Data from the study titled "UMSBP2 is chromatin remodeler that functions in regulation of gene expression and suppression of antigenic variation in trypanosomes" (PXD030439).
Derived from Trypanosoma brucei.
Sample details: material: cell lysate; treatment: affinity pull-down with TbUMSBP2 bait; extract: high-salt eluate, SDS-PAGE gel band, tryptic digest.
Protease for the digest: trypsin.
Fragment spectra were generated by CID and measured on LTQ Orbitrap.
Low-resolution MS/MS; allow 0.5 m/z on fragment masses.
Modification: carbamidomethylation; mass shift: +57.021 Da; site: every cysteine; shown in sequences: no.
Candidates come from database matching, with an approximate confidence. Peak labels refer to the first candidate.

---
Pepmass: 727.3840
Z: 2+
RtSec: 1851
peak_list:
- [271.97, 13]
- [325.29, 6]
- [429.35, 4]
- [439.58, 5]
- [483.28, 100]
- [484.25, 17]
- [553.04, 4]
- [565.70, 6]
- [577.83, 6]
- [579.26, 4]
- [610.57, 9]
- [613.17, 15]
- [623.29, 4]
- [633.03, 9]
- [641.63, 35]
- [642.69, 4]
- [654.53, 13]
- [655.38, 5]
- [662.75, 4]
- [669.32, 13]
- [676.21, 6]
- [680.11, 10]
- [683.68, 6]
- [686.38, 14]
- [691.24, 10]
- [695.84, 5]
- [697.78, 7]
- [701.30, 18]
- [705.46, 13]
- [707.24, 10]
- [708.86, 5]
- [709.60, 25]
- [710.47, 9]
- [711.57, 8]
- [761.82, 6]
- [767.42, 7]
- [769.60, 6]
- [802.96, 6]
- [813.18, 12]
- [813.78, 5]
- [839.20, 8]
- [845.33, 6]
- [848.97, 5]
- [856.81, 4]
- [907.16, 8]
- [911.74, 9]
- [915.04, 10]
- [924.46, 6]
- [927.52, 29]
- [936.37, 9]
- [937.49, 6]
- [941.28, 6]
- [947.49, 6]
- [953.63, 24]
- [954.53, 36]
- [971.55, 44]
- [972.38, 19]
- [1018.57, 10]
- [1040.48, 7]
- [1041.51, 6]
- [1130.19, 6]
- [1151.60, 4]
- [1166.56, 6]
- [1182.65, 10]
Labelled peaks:
ion	m/z
y2 +PR	271.97
y4 +PN	483.28
y5 +W	669.32
y7 +SG	813.18
y8 +N	927.52
y9 +L	1040.48
b9	971.55
b11 +PN	1182.65
y10-NH3	1151.60
b6-H2O	623.29
b8-H2O	767.42
b9-H2O	953.63
b9-NH3	954.53
y11++ or b6	641.63
y4 iso1	484.25
b9 iso1	972.38
y9 iso1	1041.51
Top candidate: TALQLNSGWPNPR (confidence 0.99)
Modifications: none | Elemental formula: C64H100N20O19 | Calculated mass: 1452.7474 Da | Error: +4.2 ppm | Share of listed intensity explained: 51% | Backbone bonds with an ion: 6 of 12 | Organism: Trypanosoma brucei | Residues whose order the peaks leave open: T1-Q4, S7-G8, P10-N11, P12-R13